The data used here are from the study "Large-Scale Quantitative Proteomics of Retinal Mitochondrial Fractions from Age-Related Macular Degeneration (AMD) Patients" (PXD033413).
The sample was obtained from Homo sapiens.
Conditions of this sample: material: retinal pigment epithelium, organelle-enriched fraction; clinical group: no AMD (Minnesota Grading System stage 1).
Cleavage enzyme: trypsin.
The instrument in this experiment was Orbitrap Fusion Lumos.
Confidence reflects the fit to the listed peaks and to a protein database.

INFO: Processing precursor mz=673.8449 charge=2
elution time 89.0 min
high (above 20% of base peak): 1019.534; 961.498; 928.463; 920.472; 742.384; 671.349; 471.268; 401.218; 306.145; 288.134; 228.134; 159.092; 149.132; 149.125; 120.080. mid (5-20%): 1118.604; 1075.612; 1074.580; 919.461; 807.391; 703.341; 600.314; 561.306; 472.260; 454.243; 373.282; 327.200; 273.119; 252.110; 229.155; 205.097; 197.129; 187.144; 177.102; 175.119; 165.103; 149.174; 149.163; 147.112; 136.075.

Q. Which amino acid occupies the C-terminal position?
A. Arginine (R)

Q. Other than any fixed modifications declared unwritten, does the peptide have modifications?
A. None.

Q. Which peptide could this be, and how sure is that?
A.
1. GFTLWAAEPGAAR	99%

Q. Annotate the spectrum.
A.
* 175.119 = y1
* 471.268 = y5
* 600.314 = y6
* 671.349 = y7
* 742.384 = y8
* 928.463 = y9
* 205.097 = b2
* 306.145 = b3
* 454.243 = y5-NH3
* 288.134 = b3-H2O
* 401.218 = b4-H2O
* 177.102 = a2
* 120.080 = immonium F
* 159.092 = immonium W